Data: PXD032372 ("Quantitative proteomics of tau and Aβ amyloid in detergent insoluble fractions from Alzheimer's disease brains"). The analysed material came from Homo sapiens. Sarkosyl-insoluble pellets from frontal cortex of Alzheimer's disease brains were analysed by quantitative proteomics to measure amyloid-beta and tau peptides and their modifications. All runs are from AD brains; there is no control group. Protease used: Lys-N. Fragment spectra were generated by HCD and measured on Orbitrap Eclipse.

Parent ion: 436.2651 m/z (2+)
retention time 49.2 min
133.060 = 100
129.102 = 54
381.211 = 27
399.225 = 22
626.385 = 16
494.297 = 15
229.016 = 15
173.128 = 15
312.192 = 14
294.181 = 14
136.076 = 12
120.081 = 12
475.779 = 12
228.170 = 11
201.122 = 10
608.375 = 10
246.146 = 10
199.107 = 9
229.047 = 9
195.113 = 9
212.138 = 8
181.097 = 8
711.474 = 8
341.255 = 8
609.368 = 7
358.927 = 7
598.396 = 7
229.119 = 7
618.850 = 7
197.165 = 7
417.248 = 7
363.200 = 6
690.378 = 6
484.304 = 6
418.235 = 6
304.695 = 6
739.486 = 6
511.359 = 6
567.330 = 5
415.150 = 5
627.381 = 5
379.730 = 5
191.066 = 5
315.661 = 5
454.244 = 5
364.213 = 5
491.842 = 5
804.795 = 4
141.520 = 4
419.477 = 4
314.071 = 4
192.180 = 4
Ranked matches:
1) KVDIVAIN: uncertain, 45%
2) KVPTISIN: outside chance, 15%
Observed mass: 870.516 Da
What each peak is (top candidate): 133.060 -> y1, 246.146 -> y2, 228.170 -> b2, 626.385 -> b6, 229.119 -> y2-NH3, 399.225 -> y4-NH3, 608.375 -> b6-H2O, 609.368 -> b6-NH3, 304.695 -> b6-H2O++